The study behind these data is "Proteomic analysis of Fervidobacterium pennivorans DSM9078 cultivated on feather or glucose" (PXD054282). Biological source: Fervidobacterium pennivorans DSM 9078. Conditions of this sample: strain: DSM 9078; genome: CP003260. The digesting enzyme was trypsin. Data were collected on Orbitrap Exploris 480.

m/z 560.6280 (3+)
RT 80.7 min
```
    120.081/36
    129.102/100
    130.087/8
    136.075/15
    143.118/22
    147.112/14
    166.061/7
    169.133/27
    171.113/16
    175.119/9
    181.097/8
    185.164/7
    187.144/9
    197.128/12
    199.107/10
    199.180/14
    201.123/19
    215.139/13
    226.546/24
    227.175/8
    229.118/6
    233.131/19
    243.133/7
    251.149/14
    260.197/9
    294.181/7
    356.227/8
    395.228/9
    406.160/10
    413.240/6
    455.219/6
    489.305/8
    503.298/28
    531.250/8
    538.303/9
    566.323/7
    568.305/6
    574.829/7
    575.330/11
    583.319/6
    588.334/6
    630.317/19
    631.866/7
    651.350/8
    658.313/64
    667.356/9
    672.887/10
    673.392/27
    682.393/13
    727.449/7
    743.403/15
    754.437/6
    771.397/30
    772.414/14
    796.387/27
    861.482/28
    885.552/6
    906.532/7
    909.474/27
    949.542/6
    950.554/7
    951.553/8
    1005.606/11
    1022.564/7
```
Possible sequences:
1. RGESEVIIEEFMIK (confidence 0.99)
Modifications: none
Theoretical neutral mass: 1678.8600 Da
Error: +1.3 ppm
Bonds covered: 6 of 13
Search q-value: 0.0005
Protein's organism: Fervidobacterium pennivorans
Order not shown by the fragments: R1-V6, F11-M12
Fragment annotation:
mz,ion
129.102,y1-H2O
658.313,b6
120.081,immonium F
771.397,b7
909.474,y7
796.387,y6
630.317,a6
743.403,a7
147.112,y1
406.160,internal EEF
260.197,y2
538.303,y4
130.087,y1-NH3
1022.564,y8